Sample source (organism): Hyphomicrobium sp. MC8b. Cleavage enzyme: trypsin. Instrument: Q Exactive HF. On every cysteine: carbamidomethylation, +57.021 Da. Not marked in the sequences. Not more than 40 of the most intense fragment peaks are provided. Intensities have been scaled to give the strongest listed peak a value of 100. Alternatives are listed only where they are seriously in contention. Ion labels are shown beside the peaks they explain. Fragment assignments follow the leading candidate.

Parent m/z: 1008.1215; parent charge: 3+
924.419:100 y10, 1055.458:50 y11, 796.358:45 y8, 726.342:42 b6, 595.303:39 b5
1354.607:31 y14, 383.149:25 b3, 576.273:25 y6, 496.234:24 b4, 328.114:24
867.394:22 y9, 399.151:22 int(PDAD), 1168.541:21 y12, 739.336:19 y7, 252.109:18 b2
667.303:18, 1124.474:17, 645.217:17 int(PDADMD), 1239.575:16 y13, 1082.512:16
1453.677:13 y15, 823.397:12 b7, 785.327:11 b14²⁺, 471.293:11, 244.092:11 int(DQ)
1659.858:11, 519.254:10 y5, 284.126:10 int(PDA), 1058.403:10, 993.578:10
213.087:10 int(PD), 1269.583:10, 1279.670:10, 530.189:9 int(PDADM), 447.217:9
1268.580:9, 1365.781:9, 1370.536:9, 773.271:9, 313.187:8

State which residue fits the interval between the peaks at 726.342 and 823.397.
The peaks are 97.055 apart, matching proline (P) with residue mass 97.053.

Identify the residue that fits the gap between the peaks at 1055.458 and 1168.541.
The gap comes to 113.083. The residue that fits is leucine or isoleucine (L/I), residue mass 113.084.

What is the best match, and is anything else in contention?
1) NHMIVMPDADMDQAVDALMGAGYGSAGER	high, 90%

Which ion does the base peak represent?
The m/z 924.419 peak is y10, meaning the last 10 residues (GAGYGSAGER), charge 1+.

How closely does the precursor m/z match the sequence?
+11.2 ppm, based on a calculated m/z of 1008.1102.

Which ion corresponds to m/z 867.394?
The annotation at m/z 867.394 is y9, which stands for the last 9 residues (AGYGSAGER), charge 1+.